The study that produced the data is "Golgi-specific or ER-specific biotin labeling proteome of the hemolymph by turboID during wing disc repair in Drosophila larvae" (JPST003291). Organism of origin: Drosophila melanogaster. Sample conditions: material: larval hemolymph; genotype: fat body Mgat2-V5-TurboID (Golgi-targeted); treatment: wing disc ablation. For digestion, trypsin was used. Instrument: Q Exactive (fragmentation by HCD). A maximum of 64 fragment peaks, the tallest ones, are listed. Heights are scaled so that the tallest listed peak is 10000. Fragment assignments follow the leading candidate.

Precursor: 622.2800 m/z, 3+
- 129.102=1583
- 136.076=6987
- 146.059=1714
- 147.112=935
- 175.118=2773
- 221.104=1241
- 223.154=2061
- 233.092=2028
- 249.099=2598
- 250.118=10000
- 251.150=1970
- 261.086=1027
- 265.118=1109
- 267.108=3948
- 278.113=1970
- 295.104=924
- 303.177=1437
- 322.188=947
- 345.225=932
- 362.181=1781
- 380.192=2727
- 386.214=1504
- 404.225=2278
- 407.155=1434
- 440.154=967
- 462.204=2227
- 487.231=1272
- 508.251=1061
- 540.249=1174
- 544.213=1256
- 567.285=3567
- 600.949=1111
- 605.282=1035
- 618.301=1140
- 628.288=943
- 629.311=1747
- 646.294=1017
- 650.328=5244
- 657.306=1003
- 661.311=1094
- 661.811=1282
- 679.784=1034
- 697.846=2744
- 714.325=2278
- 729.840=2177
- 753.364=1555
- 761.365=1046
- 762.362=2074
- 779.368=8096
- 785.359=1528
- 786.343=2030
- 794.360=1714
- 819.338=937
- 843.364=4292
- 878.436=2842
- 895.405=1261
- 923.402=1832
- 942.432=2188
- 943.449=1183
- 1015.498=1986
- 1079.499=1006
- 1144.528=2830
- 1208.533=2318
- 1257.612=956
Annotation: [(175.12, "y1"), (303.18, "y2"), (404.23, "y3"), (567.29, "y4"), (714.33, "y5"), (843.36, "y6"), (942.43, "y7"), (1079.50, "y8"), (540.25, "y8++"), (1208.53, "y9"), (661.31, "y10++"), (729.84, "y11++"), (794.36, "y12++"), (278.11, "b2"), (407.16, "b3"), (544.21, "b4"), (786.34, "b6"), (923.40, "b7"), (462.20, "b7++"), (386.21, "y3-H2O"), (650.33, "y5-CH4SO"), (779.37, "y6-CH4SO"), (878.44, "y7-CH4SO"), (1015.50, "y8-CH4SO"), (508.25, "y8-CH4SO++"), (1144.53, "y9-CH4SO"), (1257.61, "y10-CH4SO"), (629.31, "y10-CH4SO++"), (697.85, "y11-CH4SO++"), (762.36, "y12-CH4SO++"), (785.36, "y12-H2O++"), (261.09, "b2-NH3"), (250.12, "a2"), (895.41, "a7"), (600.95, "precursor-CH4SO+++"), (223.15, "HI-CO internal"), (249.10, "EH-H2O internal"), (251.15, "HI internal"), (265.12, "YT internal"), (267.11, "EH internal"), (362.18, "EHI-H2O internal"), (380.19, "EHI internal"), (136.08, "immonium Y"), (661.81, "y10++ M+1")]
Proposed peptides:
- NYEHIEHVEM[Oxidation]YTQR, 99%
Formula: C80H117N23O27S | Precursor error: -1.5 ppm | Intensity explained: 82% | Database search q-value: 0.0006 | Protein: Larval serum protein 2 (Lsp2, Q24388) | Neutral mass: 1863.818 Da | Order not fixed by the main ion series: N1-Y2